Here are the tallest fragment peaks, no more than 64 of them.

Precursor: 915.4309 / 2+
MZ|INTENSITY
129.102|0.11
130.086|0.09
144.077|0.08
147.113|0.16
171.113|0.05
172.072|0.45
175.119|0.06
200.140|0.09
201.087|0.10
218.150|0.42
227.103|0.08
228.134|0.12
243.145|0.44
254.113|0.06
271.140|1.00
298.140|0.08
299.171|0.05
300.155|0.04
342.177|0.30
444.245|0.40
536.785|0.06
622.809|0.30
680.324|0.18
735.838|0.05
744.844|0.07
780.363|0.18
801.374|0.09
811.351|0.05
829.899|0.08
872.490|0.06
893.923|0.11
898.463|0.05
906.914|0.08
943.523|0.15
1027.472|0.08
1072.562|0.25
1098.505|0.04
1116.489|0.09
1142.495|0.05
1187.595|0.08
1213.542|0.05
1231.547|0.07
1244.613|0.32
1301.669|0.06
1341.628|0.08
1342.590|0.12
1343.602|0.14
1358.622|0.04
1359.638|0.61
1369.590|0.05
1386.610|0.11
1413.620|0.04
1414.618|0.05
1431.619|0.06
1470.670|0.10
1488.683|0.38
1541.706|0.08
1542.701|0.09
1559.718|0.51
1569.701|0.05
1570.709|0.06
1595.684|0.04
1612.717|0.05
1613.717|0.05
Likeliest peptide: (carb)-GAVAEDGDELRTEPEAK (very high)
Modifications: carbamylation on the N-terminus | Molecular formula: C74H120N22O32 | Precursor error: +1.8 ppm | Bonds covered: 11 of 16 | Order not shown by the fragments: G1-A2, L10-E13, P14-E15
Peak labels:
271.140,b3
1359.638,y12
1559.718,y14
172.072,b2
243.145,a3
218.150,y2
444.245,y4
1488.683,y13
1244.613,y11
342.177,b4
622.809,y11 2+
1072.562,y9
680.324,y12 2+
780.363,y14 2+
147.113,y1
943.523,y8
129.102,y1-H2O
1386.610,b13
201.087,int(AE)
1470.670,y13-H2O
1542.701,y14-NH3
200.140,y2-H2O
130.086,y1-NH3
298.140,int(PEA)
1541.706,y14-H2O
906.914,prec-NH3 2+
144.077,a2
829.899,y15 2+
227.103,int(EP)
1341.628,y12-H2O
1187.595,y10
744.844,y13 2+
536.785,y9 2+
171.113,int(AV)
1369.590,b13-NH3
1613.717,b15 iso1
735.838,y13-H2O 2+
1612.717,b15
1595.684,b15-NH3
300.155,int(VAE)
1358.622,a13

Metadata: The sample is from Homo sapiens. Conditions of this sample: clinical group: histologically normal; time: adult; material: CD4+ T cells; extract: basic reversed-phase peptide fractionation; method: basic reversed-phase fractionation, LTQ Orbitrap Elite; fraction: 01. Digestion enzyme: trypsin. Spectra were acquired by HCD fragmentation.